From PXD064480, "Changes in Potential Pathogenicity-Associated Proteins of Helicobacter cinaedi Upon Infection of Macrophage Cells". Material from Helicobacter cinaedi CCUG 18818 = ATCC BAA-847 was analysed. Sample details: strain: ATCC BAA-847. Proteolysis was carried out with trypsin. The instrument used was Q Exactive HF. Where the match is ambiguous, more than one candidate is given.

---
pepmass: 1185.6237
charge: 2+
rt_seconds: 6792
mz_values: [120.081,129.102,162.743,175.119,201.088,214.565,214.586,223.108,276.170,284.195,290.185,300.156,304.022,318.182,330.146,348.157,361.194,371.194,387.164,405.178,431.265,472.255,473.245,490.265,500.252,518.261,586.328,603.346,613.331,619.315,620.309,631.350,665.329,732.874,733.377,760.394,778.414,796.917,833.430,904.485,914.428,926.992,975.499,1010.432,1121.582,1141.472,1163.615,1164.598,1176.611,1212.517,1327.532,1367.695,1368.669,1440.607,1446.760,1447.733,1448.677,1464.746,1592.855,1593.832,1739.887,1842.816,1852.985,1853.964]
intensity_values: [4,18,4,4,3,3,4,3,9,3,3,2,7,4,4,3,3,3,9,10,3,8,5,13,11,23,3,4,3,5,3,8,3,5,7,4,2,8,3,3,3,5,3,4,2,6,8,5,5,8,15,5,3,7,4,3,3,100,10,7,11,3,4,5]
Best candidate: EAFGIIFKPGFSTAATISNVSGR 0.99
Modified residues: none | Chemical formula: C108H168N28O32 | Precursor error: -2.2 ppm | Matched intensity: 68% | Protein: histidine kinase (cheA, A0AAI8QHY6) | Location: 444-466 | Order not fixed by the main ion series: E1-A2, G10-F11, S12-A14, A15-I17, S18-G22
Ions assigned: 120.081 is imm(F), 175.119 is y1, 201.088 is b2, 276.170 is internal FK, 284.195 is internal GII, 318.182 is internal FGI, 330.146 is b3-H2O, 348.157 is b3, 387.164 is b4-H2O, 405.178 is b4, 431.265 is internal FGII, 490.265 is a5, 500.252 is b5-H2O, 518.261 is b5, 603.346 is a6, 613.331 is b6-H2O, 619.315 is y6, 631.350 is b6, 732.874 is y15 2+, 733.377 is y15 2+ iso1, 760.394 is b7-H2O, 778.414 is b7, 796.917 is y16 2+, 904.485 is y9, 926.992 is y18 2+, 1163.615 is y12, 1176.611 is prec-H2O 2+, 1367.695 is y14, 1446.760 is y15-H2O, 1447.733 is y15-NH3, 1464.746 is y15, 1592.855 is y16, 1739.887 is y17, 1852.985 is y18